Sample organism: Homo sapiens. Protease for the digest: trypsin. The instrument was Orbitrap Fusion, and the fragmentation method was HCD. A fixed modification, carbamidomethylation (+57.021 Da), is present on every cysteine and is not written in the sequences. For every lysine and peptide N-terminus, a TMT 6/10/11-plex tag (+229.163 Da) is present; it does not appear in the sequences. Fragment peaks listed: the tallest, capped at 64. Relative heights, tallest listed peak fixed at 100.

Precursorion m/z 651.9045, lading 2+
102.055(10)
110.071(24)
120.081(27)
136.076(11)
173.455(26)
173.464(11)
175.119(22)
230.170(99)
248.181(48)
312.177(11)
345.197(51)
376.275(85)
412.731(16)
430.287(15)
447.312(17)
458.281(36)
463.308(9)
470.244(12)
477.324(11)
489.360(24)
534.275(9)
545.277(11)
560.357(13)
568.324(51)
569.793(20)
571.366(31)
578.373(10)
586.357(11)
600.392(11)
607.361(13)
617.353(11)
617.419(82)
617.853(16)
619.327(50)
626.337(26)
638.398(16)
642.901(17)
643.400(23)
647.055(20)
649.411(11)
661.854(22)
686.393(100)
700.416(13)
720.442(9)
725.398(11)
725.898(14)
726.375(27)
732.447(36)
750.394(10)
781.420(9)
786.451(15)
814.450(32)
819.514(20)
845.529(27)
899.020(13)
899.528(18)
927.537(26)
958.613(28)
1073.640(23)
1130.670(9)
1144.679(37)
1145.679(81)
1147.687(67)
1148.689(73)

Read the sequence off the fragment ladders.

The precursor m/z of 651.9045 at charge 2+ translates to a neutral mass of 1301.794 Da.

y series, C-terminal end first, starting from the mass of water plus a proton (19.018):
y1 376.275: +357.257 = K(+229.16)
y2 489.360: +113.085 = L/I
y3 617.419: +128.059 = Q
y4 732.447: +115.028 = D
y5 845.529: +113.082 = L/I
y6 958.613: +113.084 = L/I
Delta (MH+ - last y): 344.19 = D with the terminal +229.16

b series, read from the N-terminus, starting from a proton (1.007):
b1 345.197: +344.190 = D with the terminal +229.16
b2 458.281: +113.084 = L/I
b3 571.366: +113.085 = L/I
b4 686.393: +115.027 = D
b5 814.450: +128.057 = Q
b6 927.537: +113.087 = L/I
Taking water and the last b ion from MH+ leaves 357.25 = K(+229.16)

Peptide: DLLDQLK | calculated mass: 1301.796 Da. Note that the steps do not separate L from I.

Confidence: 99%
Peak labels:
m/z 230.170: cleaved tag
m/z 345.197: b(1)
m/z 376.275: y(1)
m/z 430.287: a(2)
m/z 458.281: b(2)
m/z 489.360: y(2)
m/z 571.366: b(3)
m/z 600.392: y(3)-NH3
m/z 617.419: y(3)
m/z 642.901: precursor-H2O^2+
m/z 643.400: precursor-H2O^2+ isotope
m/z 686.393: b(4)
m/z 732.447: y(4)
m/z 786.451: a(5)
m/z 814.450: b(5)
m/z 845.529: y(5)
m/z 927.537: b(6)
m/z 958.613: y(6)